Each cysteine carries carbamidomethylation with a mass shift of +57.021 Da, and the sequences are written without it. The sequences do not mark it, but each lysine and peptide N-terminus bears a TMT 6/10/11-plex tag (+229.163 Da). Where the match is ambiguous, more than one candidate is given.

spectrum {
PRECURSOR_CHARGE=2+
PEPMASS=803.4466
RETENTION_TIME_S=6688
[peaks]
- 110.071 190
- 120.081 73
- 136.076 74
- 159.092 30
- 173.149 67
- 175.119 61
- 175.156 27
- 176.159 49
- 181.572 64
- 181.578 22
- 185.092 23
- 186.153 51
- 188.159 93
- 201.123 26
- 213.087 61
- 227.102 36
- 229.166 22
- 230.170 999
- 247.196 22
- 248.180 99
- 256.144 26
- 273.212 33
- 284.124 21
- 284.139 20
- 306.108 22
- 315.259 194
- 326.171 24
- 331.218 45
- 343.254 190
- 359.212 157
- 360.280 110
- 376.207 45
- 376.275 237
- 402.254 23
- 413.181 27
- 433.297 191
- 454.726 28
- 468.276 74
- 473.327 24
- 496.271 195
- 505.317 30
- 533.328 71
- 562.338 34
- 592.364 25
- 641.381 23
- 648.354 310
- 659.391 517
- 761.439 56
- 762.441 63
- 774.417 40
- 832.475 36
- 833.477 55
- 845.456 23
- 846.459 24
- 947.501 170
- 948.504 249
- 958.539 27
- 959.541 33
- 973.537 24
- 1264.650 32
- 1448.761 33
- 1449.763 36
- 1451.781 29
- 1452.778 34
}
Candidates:
- IW[Trp->Kynurenin]DLADPEGK (probable)
Mods: oxidation to kynurenine on W2
Calculated mass: 1604.8816 Da
Precursor mass error: -1.8 ppm
Explained intensity: 56%
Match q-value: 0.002
Protein: Epidermal growth factor receptor substrate 15-like 1 (Eps15l1, Q60902)
Protein positions: 56-65
Organism: Mus musculus
Order not fixed by the main ion series: none
Annotated peaks:
- 159.09: imm(W)
- 230.17: intact tag
- 284.12: int. ADP
- 315.26: a1
- 343.25: b1
- 376.28: y1
- 433.30: y2
- 533.33: b2
- 562.34: y3
- 641.38: y4-H2O
- 648.35: b3
- 659.39: y4
- 761.44: b4
- 774.42: y5
- 832.48: b5
- 845.46: y6
- 846.46: y6 M+1
- 947.50: b6
- 958.54: y7

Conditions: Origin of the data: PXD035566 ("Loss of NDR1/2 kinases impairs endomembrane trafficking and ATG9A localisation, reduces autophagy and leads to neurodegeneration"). The sample analysed here came from Mus musculus. Sample details: strain: C57BL/6J background; material: hippocampus; time: postnatal day 20; extract: total proteome (phospho-enrichment flow-through), high-pH reversed-phase fraction; tmt mix: 5 control and 5 Ndr1/2 double knockout hippocampi; fraction: high-pH fraction 4. The protease used was trypsin. Spectra were acquired by HCD fragmentation; the instrument was Orbitrap Eclipse.